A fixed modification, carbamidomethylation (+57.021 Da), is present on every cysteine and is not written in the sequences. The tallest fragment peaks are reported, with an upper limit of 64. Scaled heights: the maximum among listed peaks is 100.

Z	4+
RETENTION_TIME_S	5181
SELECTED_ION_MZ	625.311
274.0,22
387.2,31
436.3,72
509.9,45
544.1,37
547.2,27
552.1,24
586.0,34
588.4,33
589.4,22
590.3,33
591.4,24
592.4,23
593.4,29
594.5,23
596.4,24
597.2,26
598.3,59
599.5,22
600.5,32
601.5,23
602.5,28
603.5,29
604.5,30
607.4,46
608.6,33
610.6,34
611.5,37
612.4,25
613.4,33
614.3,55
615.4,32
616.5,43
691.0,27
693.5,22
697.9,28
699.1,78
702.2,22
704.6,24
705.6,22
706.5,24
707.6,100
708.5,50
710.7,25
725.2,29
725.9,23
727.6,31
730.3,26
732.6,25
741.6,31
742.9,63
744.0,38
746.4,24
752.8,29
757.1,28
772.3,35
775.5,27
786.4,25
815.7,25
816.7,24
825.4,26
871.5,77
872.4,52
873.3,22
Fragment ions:
- 547.2: y5
- 871.5: y8 +PNI
- 707.6: y12++
- 742.9: y13++ +A
- 274.0: b3 +AMA
- 387.2: b4 +L
- 872.4: y8 13C
Possible identities:
* AMALPSSGEGLAFFTFPNIDSPTK | 90%
Calculated monoisotopic mass: 2497.2199 Da | Intensity explained: 17% | Bond coverage: 6 of 23 | From protein: Heme oxygenase 1 (Hmox1, P14901) | Precursor neutral mass: 2497.215 Da

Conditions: Sampled organism(s): Mus musculus. Experimental condition: material: pulmonary artery smooth muscle cells; genotype: BMPR2 mutant, PERK conditional knockout; treatment: hypoxia. Protease used: trypsin. Recorded on Orbitrap Fusion ETD. Fragment masses are of low resolution, good to about 0.5 m/z.